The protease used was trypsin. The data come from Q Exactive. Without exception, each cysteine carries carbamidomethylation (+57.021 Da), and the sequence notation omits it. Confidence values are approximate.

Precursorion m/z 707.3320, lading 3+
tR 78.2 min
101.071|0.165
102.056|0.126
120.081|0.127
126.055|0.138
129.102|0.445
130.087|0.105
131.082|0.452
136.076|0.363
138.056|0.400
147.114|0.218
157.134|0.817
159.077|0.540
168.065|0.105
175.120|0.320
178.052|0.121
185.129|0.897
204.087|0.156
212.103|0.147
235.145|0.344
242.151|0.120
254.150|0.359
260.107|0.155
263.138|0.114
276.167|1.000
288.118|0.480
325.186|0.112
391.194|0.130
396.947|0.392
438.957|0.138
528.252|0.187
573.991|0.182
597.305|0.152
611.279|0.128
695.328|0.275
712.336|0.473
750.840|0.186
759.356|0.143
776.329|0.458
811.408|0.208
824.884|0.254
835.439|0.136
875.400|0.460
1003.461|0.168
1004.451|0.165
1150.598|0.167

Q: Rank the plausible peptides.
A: LASAEMQGSELQVTM[+15.9949]HDTR
Assignment confidence: 99%

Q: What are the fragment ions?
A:
- y1, 175.12
- y2, 276.17
- y3, 391.19
- y4, 528.25
- y6, 776.33
- y8, 1003.46
- y12++, 695.33
- y13++, 759.36
- y14++, 824.88
- b2, 185.13
- b9, 875.40
- b10, 1004.45
- y6-CH4SO, 712.34
- y7-CH4SO, 811.41
- y13-NH3++, 750.84
- b3-H2O, 254.15
- b4-H2O, 325.19
- a2, 157.13
- int AS-CO, 131.08
- int AS, 159.08
- int LQ, 242.15
- int MQ, 260.11
- int SAE, 288.12
- immonium Q, 101.07
- immonium E, 102.06

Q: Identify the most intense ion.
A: mz=276.167; ion=y2; description=the last 2 residues (TR), charge 1+

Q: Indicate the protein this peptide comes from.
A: Basal cell adhesion molecule (BCAM, P50895, Homo sapiens), residues 78 to 96.

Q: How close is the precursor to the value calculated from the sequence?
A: We calculate m/z 707.3297, so the error is +3.2 ppm.

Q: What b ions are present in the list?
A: b2, b9 and b10.